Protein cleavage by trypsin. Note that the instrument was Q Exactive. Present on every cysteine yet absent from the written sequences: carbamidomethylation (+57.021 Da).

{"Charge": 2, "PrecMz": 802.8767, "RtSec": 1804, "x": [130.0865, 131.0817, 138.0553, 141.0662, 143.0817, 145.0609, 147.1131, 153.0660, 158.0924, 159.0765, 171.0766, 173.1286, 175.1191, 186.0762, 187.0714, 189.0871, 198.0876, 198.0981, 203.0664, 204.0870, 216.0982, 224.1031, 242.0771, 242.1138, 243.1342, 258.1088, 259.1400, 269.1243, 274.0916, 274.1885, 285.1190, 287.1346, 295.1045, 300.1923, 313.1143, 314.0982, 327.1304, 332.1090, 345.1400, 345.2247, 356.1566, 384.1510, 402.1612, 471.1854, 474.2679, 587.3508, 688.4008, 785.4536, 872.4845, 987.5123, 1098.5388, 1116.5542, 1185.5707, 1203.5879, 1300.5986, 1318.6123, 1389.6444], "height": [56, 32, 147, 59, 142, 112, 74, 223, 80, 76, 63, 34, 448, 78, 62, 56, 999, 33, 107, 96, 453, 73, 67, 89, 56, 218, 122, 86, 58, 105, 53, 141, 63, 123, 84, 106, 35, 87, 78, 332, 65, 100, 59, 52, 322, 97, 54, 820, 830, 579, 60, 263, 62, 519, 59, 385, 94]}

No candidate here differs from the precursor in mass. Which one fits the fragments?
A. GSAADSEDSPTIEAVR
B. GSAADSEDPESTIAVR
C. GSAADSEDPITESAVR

GSAADSEDSPTIEAVR (A).

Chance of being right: 99%
Explained peaks: y1 at 175.1191, y2 at 274.1885, y3 at 345.2247, y4 at 474.2679, y5 at 587.3508, y6 at 688.4008, y7 at 785.4536, y8 at 872.4845, y9 at 987.5123, y10 at 1116.5542, y11 at 1203.5879, y12 at 1318.6123, y13 at 1389.6444, b2 at 145.0609, b3 at 216.0982, b4 at 287.1346, b5 at 402.1612, y1-NH3 at 158.0924, y10-H2O at 1098.5388, y11-H2O at 1185.5707, y12-H2O at 1300.5986, b3-H2O at 198.0876, b4-H2O at 269.1243, b5-H2O at 384.1510, b6-H2O at 471.1854, a4 at 259.1400, internal-SA-CO at 131.0817, internal-SA-H2O at 141.0662, internal-AA at 143.0817, internal-SA at 159.0765, internal-AD at 187.0714, internal-DS at 203.0664, internal-IE at 243.1342, internal-AAD at 258.1088, internal-DSE-H2O at 314.0982, internal-DSE at 332.1090, internal-SAAD at 345.1400